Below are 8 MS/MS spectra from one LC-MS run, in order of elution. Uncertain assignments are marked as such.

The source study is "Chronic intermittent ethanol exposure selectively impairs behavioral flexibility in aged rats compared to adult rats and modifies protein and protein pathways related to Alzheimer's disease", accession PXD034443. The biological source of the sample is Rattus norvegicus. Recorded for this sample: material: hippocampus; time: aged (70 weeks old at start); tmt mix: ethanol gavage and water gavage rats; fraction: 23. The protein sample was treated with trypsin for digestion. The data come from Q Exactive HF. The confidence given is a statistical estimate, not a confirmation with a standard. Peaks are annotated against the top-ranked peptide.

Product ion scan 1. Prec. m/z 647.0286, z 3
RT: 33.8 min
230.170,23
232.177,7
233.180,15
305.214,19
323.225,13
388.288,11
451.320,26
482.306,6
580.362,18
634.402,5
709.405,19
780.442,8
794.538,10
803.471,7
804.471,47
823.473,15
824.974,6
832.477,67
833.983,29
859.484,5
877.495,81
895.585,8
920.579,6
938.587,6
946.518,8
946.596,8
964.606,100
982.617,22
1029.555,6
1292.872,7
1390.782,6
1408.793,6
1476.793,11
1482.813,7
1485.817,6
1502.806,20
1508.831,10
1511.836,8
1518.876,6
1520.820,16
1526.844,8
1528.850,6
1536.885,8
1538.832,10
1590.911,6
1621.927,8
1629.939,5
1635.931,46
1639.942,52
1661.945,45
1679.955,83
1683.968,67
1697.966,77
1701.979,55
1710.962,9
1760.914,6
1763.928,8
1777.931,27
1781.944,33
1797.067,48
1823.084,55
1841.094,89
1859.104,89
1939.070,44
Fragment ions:
* 451.320 = y1 +K(+304.21)
* 580.362 = y2 +E
* 709.405 = y3 +E
* 780.442 = y4 +A
* 877.495 = y5 +P
* 794.538 = b2 +(+304.21)-GK(+304.21)
* 895.585 = b3 +T
* 859.484 = y5-H2O
* 946.518 = y6-H3PO4
* 964.606 = b4-H3PO4
* 1390.782 = b8-H3PO4
* 1939.070 = precursor
* 305.214 = whole tag
Ranked matches:
1. (+304.21)-GK(+304.21)TS(+79.97)PAEEK(+304.21), probability 98%
Modified residues: a TMTpro tag on the N-terminus, a TMTpro tag on K2, phosphorylation on S4 and a TMTpro tag on K9; Calculated monoisotopic mass: 1938.0645 Da; Precursor error: -0.3 ppm; Explained intensity: 22%; Neutral mass: 1938.064 Da; Residues whose order the peaks leave open: G1-K2

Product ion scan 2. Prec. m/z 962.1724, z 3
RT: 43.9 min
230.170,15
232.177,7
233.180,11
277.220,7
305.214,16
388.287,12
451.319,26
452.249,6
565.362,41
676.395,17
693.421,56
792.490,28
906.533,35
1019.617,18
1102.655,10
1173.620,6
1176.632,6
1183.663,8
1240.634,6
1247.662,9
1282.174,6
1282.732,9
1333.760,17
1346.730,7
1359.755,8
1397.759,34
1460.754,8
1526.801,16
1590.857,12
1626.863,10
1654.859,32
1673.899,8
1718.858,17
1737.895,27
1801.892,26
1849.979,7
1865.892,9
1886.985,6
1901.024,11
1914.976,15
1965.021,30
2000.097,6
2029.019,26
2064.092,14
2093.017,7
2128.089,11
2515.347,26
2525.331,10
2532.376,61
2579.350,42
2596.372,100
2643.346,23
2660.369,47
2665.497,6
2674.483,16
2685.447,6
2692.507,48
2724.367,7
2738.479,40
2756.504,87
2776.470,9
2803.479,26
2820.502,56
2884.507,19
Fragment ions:
* 451.319 = y1 +K(+304.21)
* 565.362 = y2 +N
* 693.421 = y3 +Q
* 792.490 = y4 +V
* 906.533 = y5 +N
* 1019.617 = y6 +L
* 1247.662 = b5
* 1346.730 = b6 +V
* 1718.858 = b9 +DEQ
* 1865.892 = b10 +M(+15.99)
* 2093.017 = b12 +LN
* 676.395 = y3-NH3
* 1102.655 = y7-CH4SO
* 1359.755 = y9-CH4SO
* 1801.892 = b10-CH4SO
* 1914.976 = b11-CH4SO
* 2029.019 = b12-CH4SO
* 2128.089 = b13-CH4SO
* 2884.507 = precursor
* 305.214 = whole tag
Ranked matches:
1. (+304.21)-MSM(+31.99)K(+304.21)EVDEQM(+15.99)LNVQNK(+304.21), probability 50%
2. (+304.21)-M(+31.99)SMK(+304.21)EVDEQM(+15.99)LNVQNK(+304.21), probability 40%
Positional isomers that this scan does not fully resolve.
Neutral mass: 2883.495 Da

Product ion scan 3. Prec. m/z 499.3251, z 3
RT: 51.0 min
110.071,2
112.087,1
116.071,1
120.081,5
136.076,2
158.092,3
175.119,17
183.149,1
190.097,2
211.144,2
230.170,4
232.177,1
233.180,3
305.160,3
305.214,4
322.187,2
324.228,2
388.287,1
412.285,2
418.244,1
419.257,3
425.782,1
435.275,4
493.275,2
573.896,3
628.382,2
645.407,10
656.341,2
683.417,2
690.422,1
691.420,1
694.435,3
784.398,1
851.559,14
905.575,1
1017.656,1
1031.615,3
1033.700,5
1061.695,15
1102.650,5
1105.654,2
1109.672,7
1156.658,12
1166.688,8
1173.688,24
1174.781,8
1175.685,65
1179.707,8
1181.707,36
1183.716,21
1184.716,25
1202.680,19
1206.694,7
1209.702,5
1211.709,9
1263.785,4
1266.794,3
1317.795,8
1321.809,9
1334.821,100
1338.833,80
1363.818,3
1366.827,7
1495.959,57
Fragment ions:
* 175.119 = y1 +R
* 322.187 = y2 +F
* 435.275 = y3 +L
* 645.407 = y5 +PL
* 419.257 = b1 +(+304.21)-N
* 851.559 = b2 +K(+304.21)
* 1061.695 = b4 +PL
* 1174.781 = b5 +L
* 158.092 = y1-NH3
* 305.160 = y2-NH3
* 418.244 = y3-NH3
* 628.382 = y5-NH3
* 1033.700 = a4
* 1495.959 = precursor
* 112.087 = Imm-R-NH3
* 120.081 = Imm-F
* 305.214 = whole tag
Ranked matches:
1. (+304.21)-NK(+304.21)PLLFR, probability 85%
2. something unlisted, probability 15%
Modified residues: a TMTpro tag on the N-terminus and a TMTpro tag on K2; Calculated monoisotopic mass: 1494.9532 Da; Precursor error: +0.2 ppm; Explained intensity: 23%; Neutral mass: 1494.953 Da; Residues whose order the peaks leave open: P3-L4

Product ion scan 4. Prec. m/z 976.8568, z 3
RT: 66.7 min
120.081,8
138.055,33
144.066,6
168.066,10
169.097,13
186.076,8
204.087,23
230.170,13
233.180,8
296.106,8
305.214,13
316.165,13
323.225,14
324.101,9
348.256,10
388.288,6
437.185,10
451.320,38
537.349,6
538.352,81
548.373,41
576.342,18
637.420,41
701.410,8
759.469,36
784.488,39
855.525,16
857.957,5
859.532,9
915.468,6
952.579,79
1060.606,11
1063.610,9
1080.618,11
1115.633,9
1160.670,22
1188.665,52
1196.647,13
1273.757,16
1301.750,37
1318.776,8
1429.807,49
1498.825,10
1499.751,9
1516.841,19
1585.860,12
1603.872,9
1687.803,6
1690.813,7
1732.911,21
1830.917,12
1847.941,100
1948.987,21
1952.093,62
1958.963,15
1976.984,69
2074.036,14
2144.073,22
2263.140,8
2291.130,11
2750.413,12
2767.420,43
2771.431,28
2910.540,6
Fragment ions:
* 451.320 = y1 +K(+304.21)
* 538.352 = y2 +S
* 637.420 = y3 +V
* 784.488 = y4 +F
* 855.525 = y5 +A
* 952.579 = y6 +P
* 1196.647 = y8 +DE
* 1499.751 = y11 +SSE
* 576.342 = b2 +(+304.21)-RN(+0.98)
* 859.532 = b5 +GLL
* 1060.606 = b7 +SN
* 1188.665 = b8 +Q
* 1301.750 = b9 +L
* 1429.807 = b10 +Q
* 1516.841 = b11 +S
* 1603.872 = b12 +S
* 1732.911 = b13 +E
* 1847.941 = b14 +D
* 1976.984 = b15 +E
* 2074.036 = b16 +P
* 1063.610 = y7-H2O
* 1498.825 = b11-H2O
* 1585.860 = b12-H2O
* 857.957 = b13-H2O^2+
* 1830.917 = b14-NH3
* 915.468 = b14-H2O^2+
* 1958.963 = b15-H2O
* 1160.670 = a8
* 1273.757 = a9
* 1948.987 = a15
* 169.097 = int(PA)
* 316.165 = int(PAF)
* 120.081 = Imm-F
* 305.214 = whole tag
Ranked matches:
1. (+304.21)-RN(+0.98)GLLSNQLQSSEDEPAFVSK(+304.21), probability 99%
Modified residues: a TMTpro tag on the N-terminus, deamidation on N2 and a TMTpro tag on K21; Calculated monoisotopic mass: 2927.5486 Da; Precursor error: +0.0 ppm; Explained intensity: 65%; Neutral mass: 2927.549 Da; Residues whose order the peaks leave open: R1-N2, G3-L5, S6-N7

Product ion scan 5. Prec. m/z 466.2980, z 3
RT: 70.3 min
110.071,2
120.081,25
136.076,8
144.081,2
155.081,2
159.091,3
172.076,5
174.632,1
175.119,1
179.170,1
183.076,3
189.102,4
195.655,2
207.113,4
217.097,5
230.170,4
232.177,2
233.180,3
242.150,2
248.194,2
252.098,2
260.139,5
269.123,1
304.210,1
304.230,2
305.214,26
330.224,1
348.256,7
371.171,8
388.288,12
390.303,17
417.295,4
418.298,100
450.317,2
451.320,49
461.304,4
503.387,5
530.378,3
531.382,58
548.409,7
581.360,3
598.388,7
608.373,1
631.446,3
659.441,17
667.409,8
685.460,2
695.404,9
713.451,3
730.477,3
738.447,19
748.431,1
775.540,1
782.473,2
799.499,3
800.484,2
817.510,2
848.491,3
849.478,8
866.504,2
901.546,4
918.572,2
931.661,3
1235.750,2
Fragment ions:
* 451.320 = y1 +K(+304.21)
* 598.388 = y2 +F
* 667.409 = y3 +S(-18.01)
* 738.447 = y4 +A
* 866.504 = y5 +Q
* 418.298 = b1 +(+304.21)-L
* 531.382 = b2 +L
* 659.441 = b3 +Q
* 730.477 = b4 +A
* 799.499 = b5 +S(-18.01)
* 581.360 = y2-NH3
* 848.491 = y5-H2O
* 849.478 = y5-NH3
* 713.451 = b4-NH3
* 782.473 = b5-NH3
* 390.303 = a1
* 503.387 = a2
* 631.446 = a3
* 189.102 = int(S(-18.01)F-CO)
* 217.097 = int(S(-18.01)F)
* 242.150 = int(LQ)
* 269.123 = int(QAS(-18.01))
* 120.081 = Imm-F
* 305.214 = whole tag
Ranked matches:
1. (+304.21)-LLQAS(-18.01)FK(+304.21), probability 90%
Modified residues: a TMTpro tag on the N-terminus, dehydration on S5 and a TMTpro tag on K7; Calculated monoisotopic mass: 1395.8735 Da; Precursor error: -1.0 ppm; Explained intensity: 74%; Neutral mass: 1395.872 Da; Residues whose order the peaks leave open: none

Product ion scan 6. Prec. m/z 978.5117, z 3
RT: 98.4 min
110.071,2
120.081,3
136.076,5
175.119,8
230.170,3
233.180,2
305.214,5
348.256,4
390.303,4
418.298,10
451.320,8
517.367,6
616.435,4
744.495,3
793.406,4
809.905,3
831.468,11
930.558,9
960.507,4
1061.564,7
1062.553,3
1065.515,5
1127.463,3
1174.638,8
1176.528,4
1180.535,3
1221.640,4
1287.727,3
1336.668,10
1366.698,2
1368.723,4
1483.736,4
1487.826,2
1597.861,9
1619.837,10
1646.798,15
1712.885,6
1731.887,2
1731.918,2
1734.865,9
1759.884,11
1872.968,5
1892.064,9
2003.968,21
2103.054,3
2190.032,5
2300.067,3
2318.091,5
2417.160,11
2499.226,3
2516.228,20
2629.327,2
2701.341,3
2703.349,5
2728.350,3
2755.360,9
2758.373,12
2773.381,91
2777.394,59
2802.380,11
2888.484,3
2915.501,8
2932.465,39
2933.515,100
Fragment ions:
* 175.119 = y1 +R
* 831.468 = y8
* 960.507 = y9 +E
* 1061.564 = y10 +T
* 1174.638 = y11 +I
* 1287.727 = y12 +I
* 1597.861 = y14 +FY
* 1712.885 = y15 +D
* 2003.968 = y18 +PGD(+21.98)
* 2190.032 = y20 +GE
* 2318.091 = y21 +Q
* 2417.160 = y22 +V
* 2516.228 = y23 +V
* 418.298 = b1 +(+304.21)-I
* 517.367 = b2 +V
* 616.435 = b3 +V
* 744.495 = b4 +Q
* 930.558 = b6 +GE
* 1221.640 = b9 +PGD(+21.98)
* 1336.668 = b10 +D
* 1483.736 = b11 +F
* 1646.798 = b12 +Y
* 1759.884 = b13 +I
* 1872.968 = b14 +I
* 2103.054 = b16 +TE
* 2300.067 = y21-H2O
* 390.303 = a1
* 1731.887 = a13
* 2933.515 = precursor
* 120.081 = Imm-F
* 136.076 = Imm-Y
* 305.214 = whole tag
Ranked matches:
1. (+304.21)-IVVQGEPGDDFYIITEGTASVLQR and a sodium ion in place of a proton (+21.982 Da), position not fixed by the fragments, probability 90%
Neutral mass: 2932.513 Da

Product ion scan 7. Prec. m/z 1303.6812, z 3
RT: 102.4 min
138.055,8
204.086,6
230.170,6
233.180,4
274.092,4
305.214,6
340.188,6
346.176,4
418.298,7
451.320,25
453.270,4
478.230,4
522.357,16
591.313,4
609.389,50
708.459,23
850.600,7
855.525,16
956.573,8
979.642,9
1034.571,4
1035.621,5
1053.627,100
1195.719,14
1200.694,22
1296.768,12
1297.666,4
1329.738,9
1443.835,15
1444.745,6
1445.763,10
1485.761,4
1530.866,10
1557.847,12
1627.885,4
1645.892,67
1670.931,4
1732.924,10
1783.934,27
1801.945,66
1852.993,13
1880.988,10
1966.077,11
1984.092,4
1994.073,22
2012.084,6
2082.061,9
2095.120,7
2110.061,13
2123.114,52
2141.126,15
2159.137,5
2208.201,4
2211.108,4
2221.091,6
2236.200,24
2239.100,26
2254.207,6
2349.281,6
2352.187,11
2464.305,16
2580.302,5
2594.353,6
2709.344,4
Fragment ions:
* 451.320 = y1 +K(+304.21)
* 522.357 = y2 +A
* 609.389 = y3 +S
* 708.459 = y4 +V
* 855.525 = y5 +F
* 956.573 = y6 +T
* 1053.627 = y7 +P
* 1200.694 = y8 +F
* 1329.738 = y9 +E
* 1557.847 = y11 +ID
* 1670.931 = y12 +I
* 418.298 = b1 +(+304.21)-I
* 850.600 = b2 +K(+304.21)
* 979.642 = b3 +E
* 1195.719 = b5 +SE
* 1296.768 = b6 +T
* 1443.835 = b7 +F
* 1530.866 = b8 +S
* 1645.892 = b9 +D
* 1732.924 = b10 +S
* 2110.061 = b13 +S(+79.97)PI
* 2239.100 = b14 +E
* 2352.187 = b15 +I
* 2580.302 = b17 +ID
* 2709.344 = b18 +E
* 1035.621 = y7-H2O
* 1627.885 = b9-H2O
* 1801.945 = b11-H3PO4
* 2012.084 = b13-H3PO4
* 2141.126 = b14-H3PO4
* 2221.091 = b14-H2O
* 2254.207 = b15-H3PO4
* 2082.061 = a13
* 2211.108 = a14
* 1297.666 = precursor-H2O^3+
* 340.188 = int(PIE)
* 346.176 = int(FPT)
* 453.270 = int(PIEI)
* 305.214 = whole tag
Ranked matches:
1. (+304.21)-IK(+304.21)ESETFSDSS(+79.97)PIEIIDEFPTFVSAK(+304.21), probability 98%
Modified residues: a TMTpro tag on the N-terminus, a TMTpro tag on K2, phosphorylation on S11 and a TMTpro tag on K26; Calculated monoisotopic mass: 3908.0206 Da; Precursor error: +0.3 ppm; Explained intensity: 71%; Neutral mass: 3908.022 Da; Residues whose order the peaks leave open: S4-E5, S11-I13, I16-D17

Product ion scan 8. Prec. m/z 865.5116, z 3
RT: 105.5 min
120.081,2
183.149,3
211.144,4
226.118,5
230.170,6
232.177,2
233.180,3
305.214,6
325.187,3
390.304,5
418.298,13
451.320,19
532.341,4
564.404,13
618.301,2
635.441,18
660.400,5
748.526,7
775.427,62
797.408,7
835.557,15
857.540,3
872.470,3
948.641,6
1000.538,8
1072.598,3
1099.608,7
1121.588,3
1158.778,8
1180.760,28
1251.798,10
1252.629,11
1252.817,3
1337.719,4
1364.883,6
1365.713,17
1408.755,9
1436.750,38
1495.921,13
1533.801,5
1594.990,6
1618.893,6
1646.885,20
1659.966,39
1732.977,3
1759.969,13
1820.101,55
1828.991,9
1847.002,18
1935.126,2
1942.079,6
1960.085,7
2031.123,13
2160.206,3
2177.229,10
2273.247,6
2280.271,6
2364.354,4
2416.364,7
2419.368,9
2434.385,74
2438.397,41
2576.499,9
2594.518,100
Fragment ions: no assignments
Ranked matches: no reliable match
Neutral mass: 2593.513 Da